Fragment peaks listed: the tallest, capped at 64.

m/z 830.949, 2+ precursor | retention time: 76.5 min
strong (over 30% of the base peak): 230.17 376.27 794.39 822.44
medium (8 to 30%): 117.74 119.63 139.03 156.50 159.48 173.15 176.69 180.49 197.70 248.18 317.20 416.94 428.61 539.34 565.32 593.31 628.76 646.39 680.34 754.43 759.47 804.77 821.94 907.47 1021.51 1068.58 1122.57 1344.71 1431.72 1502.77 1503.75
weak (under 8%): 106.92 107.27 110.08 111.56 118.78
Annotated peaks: 376.27 [y(1)]; 539.34 [y(2)]; 754.43 [y(4)]; 1068.58 [y(7)]; 1344.71 [y(9)]; 317.20 [b(1)]; 593.31 [b(3)]; 680.34 [b(4)]; 794.39 [b(5)]; 907.47 [b(6)]; 1021.51 [b(7)]; 1122.57 [b(8)]; 565.32 [a(3)]; 821.94 [parent-H2O 2+]; 822.44 [parent-NH3 2+]; 230.17 [cleaved tag]
Proposed sequence: (tmt)-SFESNLNTYK(tmt) (0.99)
Modified residues: a TMT 6/10/11-plex tag on the N-terminus and a TMT 6/10/11-plex tag on K10
Chemical formula: C69[13C]8H119N15[15N]2O23
Share of listed intensity explained: 60%
Measured neutral mass: 1659.883 Da
Order not shown by the fragments: F2-E3

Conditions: The analysed material came from Felis catus. Recorded for this sample: material: kidney cortex. The sample was digested using trypsin. The instrument used was Orbitrap Fusion Lumos.